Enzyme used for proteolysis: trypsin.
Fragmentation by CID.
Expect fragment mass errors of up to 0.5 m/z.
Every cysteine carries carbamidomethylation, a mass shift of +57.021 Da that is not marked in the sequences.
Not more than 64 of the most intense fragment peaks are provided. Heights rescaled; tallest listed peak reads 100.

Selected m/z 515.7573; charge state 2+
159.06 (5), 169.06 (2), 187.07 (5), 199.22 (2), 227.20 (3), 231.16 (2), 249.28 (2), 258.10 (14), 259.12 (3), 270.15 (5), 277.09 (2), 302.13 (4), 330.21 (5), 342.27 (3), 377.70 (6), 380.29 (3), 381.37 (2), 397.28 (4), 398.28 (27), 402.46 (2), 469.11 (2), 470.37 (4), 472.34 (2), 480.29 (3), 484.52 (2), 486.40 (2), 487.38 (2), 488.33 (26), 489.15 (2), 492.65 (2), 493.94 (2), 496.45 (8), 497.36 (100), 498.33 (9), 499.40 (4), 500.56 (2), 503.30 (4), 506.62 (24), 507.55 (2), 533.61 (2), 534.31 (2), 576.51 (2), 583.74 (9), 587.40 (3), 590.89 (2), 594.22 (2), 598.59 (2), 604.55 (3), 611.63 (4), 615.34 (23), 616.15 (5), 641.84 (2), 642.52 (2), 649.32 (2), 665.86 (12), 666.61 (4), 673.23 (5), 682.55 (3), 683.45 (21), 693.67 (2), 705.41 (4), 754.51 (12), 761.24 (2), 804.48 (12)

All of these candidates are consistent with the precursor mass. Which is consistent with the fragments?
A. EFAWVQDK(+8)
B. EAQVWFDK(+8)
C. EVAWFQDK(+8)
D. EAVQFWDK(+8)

Select A (EFAWVQDK(+8)).

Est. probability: 99%
What each peak is:
270.15  y2
398.28  y3
497.36  y4
683.45  y5
754.51  y6
277.09  b2
534.31  b4
380.29  y3-H2O
480.29  y4-NH3
330.21  b3-H2O
615.34  b5-H2O
506.62  p-H2O 2+
159.06  imm W
498.33  y4 M+1
616.15  b5-H2O M+1